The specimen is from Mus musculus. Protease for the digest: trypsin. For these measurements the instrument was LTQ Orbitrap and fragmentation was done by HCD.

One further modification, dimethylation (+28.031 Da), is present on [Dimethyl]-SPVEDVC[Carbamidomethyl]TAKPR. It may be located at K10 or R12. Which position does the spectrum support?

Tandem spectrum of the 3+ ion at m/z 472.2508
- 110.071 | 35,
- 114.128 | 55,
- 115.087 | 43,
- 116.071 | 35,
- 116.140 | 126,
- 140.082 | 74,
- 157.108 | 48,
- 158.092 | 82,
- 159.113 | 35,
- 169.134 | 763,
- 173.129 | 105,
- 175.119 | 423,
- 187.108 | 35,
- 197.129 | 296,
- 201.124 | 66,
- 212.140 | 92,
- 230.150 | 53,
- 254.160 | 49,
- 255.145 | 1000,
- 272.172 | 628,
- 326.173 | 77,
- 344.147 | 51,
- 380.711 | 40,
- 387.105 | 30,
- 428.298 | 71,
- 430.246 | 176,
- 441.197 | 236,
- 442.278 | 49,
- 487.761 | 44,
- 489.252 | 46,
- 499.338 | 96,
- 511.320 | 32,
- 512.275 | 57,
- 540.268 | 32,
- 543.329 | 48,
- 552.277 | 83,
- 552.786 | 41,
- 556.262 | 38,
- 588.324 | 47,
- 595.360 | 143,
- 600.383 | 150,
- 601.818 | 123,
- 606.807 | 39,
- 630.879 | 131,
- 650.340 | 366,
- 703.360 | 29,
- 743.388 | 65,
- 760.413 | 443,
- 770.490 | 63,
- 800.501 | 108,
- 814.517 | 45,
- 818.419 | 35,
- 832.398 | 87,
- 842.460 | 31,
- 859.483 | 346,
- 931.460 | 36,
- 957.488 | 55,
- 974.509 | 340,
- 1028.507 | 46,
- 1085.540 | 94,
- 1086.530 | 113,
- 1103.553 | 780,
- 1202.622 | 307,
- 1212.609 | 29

K10 bears the modification, and the peptide is [Dimethyl]-SPVEDVC[Carbamidomethyl]TAK[Dimethyl]PR. There is a fit between y1 at 175.119 and y2 at 272.172 and K10, and none between y1 at 175.119 and y2 at 272.172 and R12.

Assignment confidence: 90%
Assignments:
  116.071 b1
  157.108 y1-H2O
  158.092 y1-NH3
  169.134 internal PV-CO
  175.119 y1
  197.129 internal PV
  254.160 y2-H2O
  255.145 y2-NH3
  272.172 y2
  326.173 internal PVE
  344.147 internal VED
  380.711 y6 2+
  428.298 y3
  430.246 y7 2+
  441.197 internal PVED
  487.761 y8 2+
  489.252 internal C[Carbamidomethyl]TAK[Dimethyl]
  499.338 y4
  540.268 internal PVEDV
  552.277 y9 2+
  556.262 b5
  600.383 y5
  601.818 y10 2+
  650.340 y11 2+
  743.388 y6-NH3
  760.413 y6
  842.460 y7-NH3
  859.483 y7
  957.488 y8-NH3
  974.509 y8
  1085.540 y9-H2O
  1086.530 y9-NH3
  1103.553 y9
  1202.622 y10